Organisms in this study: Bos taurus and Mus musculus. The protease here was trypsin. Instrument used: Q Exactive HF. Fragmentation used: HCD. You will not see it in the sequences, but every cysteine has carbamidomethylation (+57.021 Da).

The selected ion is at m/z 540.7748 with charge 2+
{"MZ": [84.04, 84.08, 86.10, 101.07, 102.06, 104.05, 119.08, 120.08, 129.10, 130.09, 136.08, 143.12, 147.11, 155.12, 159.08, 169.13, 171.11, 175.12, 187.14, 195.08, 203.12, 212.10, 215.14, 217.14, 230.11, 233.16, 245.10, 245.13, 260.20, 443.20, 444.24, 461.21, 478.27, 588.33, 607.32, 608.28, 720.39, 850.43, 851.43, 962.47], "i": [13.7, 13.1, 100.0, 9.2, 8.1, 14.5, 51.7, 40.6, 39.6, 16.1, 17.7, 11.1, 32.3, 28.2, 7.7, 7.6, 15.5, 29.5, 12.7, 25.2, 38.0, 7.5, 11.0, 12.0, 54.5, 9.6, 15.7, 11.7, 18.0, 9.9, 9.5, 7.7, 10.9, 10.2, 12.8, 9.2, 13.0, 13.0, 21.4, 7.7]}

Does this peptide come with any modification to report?
Negative.

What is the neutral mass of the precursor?
Computed: 1079.535 Da. Method: (m/z − 1.00728) × 2.

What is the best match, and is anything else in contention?
TQMLESMIK
Match confidence: firm

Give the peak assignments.
* 147.11 = y(1)+
* 260.20 = y(2)+
* 478.27 = y(4)+
* 607.32 = y(5)+
* 720.39 = y(6)+
* 851.43 = y(7)+
* 230.11 = b(2)+
* 129.10 = y(1)-H2O+
* 130.09 = y(1)-NH3+
* 962.47 = y(8)-NH3+
* 212.10 = b(2)-H2O+
* 461.21 = int. MLES
* 84.04 = E-H2O immonium
* 84.08 = K-NH3 immonium
* 86.10 = L/I immonium
* 101.07 = Q immonium
* 102.06 = E immonium
* 104.05 = M immonium

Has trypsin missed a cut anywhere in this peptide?
Missed cleavages: none.

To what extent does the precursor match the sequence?
m/z calculated: 540.7750. Resulting error: -0.4 ppm.